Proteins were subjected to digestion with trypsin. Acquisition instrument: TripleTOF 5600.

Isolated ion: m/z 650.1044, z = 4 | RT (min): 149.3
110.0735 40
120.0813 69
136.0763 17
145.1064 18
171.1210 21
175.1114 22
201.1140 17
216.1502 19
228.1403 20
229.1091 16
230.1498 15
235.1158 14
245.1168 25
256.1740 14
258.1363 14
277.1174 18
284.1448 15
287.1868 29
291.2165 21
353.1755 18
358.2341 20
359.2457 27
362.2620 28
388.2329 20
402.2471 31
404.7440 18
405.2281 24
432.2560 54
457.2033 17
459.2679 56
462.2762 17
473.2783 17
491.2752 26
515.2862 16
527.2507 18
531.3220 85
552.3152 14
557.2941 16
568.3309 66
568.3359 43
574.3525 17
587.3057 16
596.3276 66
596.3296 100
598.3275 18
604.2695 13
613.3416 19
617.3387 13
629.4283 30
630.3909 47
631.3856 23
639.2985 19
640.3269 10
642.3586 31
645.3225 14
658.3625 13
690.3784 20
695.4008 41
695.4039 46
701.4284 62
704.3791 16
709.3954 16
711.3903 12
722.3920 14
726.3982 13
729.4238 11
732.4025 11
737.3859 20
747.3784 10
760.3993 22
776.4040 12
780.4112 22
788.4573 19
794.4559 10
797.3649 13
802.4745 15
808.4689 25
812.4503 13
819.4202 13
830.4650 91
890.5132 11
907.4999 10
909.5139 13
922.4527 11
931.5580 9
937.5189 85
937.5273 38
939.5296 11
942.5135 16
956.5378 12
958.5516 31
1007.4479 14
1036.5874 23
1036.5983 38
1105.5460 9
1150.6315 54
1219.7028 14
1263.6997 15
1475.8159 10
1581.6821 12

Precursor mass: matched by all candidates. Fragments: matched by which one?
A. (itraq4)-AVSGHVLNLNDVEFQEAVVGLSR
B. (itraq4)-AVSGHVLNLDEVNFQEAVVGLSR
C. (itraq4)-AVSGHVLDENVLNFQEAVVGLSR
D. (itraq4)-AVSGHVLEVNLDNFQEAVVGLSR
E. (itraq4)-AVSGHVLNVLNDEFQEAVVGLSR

It's D: (itraq4)-AVSGHVLEVNLDNFQEAVVGLSR.

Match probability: 99%
Annotated peaks:
immonium H	110.0735
immonium F	120.0813
b1	216.1502
b3	402.2471
b7++	404.7440
y4	432.2560
NLDN internal	457.2033
b4	459.2679
y5	531.3220
a5	568.3309
b5	596.3276
y6	630.3909
b6	695.4008
y7	701.4284
b7	808.4689
y8-H2O	812.4503
y8	830.4650
b8	937.5189
b9	1036.5874
b10	1150.6315
b11	1263.6997